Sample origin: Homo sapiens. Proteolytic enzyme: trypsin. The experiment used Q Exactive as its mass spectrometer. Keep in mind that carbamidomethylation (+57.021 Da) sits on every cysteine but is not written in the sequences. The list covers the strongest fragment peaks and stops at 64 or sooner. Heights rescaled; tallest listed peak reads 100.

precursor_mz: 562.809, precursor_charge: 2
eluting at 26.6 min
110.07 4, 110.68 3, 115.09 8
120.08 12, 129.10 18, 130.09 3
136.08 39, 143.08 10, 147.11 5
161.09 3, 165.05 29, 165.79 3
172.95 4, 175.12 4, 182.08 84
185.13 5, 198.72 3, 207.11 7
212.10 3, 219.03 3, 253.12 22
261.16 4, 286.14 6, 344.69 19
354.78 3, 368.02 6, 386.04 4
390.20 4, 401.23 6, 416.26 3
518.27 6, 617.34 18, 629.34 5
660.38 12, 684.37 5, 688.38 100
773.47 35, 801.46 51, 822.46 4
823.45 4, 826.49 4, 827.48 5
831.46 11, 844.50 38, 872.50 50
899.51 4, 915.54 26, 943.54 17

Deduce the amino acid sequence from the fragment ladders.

Precursor: m/z 562.809; charge: 2+; neutral mass: 1123.603 Da.

Take a proton (1.007) as the start and read the b series from the N-terminus:
b? 518.27: +517.26 = unidentified residues
b? 617.34: +99.07 = V
b? 688.38: +71.04 = A
b? 801.46: +113.08 = L/I
b? 872.50: +71.04 = A
b? 943.54: +71.04 = A
Gap between the last b ion and the whole peptide (MH+, less water): 163.06 = Y

Combined: [gap 517.26]VALAAY. These steps give only the mass of each gap. L is written for L/I.

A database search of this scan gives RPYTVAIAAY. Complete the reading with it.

517.26: RPYT, 517.265 by calculation
Its calculated mass is 1123.603 Da, and the precursor gives 1123.603.

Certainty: almost certain
Matched peaks: y1+ = 182.08, y2+ = 253.12, b4+ = 518.27, b5+ = 617.34, b6+ = 688.38, b6++ = 344.69, b7+ = 801.46, b7++ = 401.23, b8+ = 872.50, b9+ = 943.54, a6+ = 660.38, a7+ = 773.47, a8+ = 844.50, a9+ = 915.54, AA-CO internal = 115.09, AA internal = 143.08, AI internal = 185.13, Imm-Y = 136.08